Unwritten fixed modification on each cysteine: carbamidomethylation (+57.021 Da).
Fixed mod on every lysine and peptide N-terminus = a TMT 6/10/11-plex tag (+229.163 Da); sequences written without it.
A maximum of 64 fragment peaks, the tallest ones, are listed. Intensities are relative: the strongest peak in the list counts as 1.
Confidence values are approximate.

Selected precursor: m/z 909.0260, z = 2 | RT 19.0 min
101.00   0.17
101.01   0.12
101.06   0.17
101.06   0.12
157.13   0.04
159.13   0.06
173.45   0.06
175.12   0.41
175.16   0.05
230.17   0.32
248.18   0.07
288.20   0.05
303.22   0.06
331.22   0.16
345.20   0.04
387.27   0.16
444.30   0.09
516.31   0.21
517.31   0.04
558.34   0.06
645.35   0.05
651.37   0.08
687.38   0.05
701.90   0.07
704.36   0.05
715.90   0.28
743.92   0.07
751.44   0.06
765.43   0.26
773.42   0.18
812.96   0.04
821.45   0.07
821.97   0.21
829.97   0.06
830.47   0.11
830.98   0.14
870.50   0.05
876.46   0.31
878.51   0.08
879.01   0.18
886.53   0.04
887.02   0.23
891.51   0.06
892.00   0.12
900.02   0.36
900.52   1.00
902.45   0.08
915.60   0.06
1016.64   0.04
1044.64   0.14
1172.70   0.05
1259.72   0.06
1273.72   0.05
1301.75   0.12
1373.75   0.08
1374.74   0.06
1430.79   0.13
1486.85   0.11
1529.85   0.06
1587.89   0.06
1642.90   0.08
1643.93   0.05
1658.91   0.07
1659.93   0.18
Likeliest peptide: TLNKEQEEVLR 0.99
Modified residues: only the fixed ones
Formula: C73[13C]8H139N19[15N]2O25
Monoisotopic mass: 1816.0460 Da
Precursor mass error: -4.7 ppm
Intensity explained: 61%
Bond coverage: 10 of 10
Neutral mass: 1816.037 Da
Residues the ladder does not order: none
Marked peaks:
101.00   0.17 (n/a)
101.01   0.12 (n/a)
101.06   0.17 (n/a)
101.06   0.12 (n/a)
157.13   0.04 (n/a)
159.13   0.06 (n/a)
173.45   0.06 (n/a)
175.12   0.41 (y1)
175.16   0.05 (n/a)
230.17   0.32 (cleaved tag)
248.18   0.07 (n/a)
288.20   0.05 (y2)
303.22   0.06 (a1)
331.22   0.16 (b1)
345.20   0.04 (n/a)
387.27   0.16 (y3)
444.30   0.09 (b2)
516.31   0.21 (y4)
517.31   0.04 (n/a)
558.34   0.06 (b3)
645.35   0.05 (y5)
651.37   0.08 (b7++)
687.38   0.05 (y9++)
701.90   0.07 (n/a)
704.36   0.05 (n/a)
715.90   0.28 (b8++)
743.92   0.07 (y10++)
751.44   0.06 (n/a)
765.43   0.26 (b9++)
773.42   0.18 (y6)
812.96   0.04 (b10-H2O++)
821.45   0.07 (n/a)
821.97   0.21 (b10++)
829.97   0.06 (n/a)
830.47   0.11 (n/a)
830.98   0.14 (n/a)
870.50   0.05 (n/a)
876.46   0.31 (n/a)
878.51   0.08 (n/a)
879.01   0.18 (n/a)
886.53   0.04 (n/a)
887.02   0.23 (n/a)
891.51   0.06 (n/a)
892.00   0.12 (n/a)
900.02   0.36 (precursor-H2O++)
900.52   1.00 (precursor-NH3++)
902.45   0.08 (y7)
915.60   0.06 (b4)
1016.64   0.04 (n/a)
1044.64   0.14 (b5)
1172.70   0.05 (b6)
1259.72   0.06 (y8)
1273.72   0.05 (n/a)
1301.75   0.12 (b7)
1373.75   0.08 (y9)
1374.74   0.06 (n/a)
1430.79   0.13 (b8)
1486.85   0.11 (y10)
1529.85   0.06 (b9)
1587.89   0.06 (n/a)
1642.90   0.08 (n/a)
1643.93   0.05 (n/a)
1658.91   0.07 (n/a)
1659.93   0.18 (n/a)

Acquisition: Sample organism: Arabidopsis thaliana. Recorded for this sample: material: seedling. The digest was prepared with trypsin. Acquisition: HCD on Q Exactive.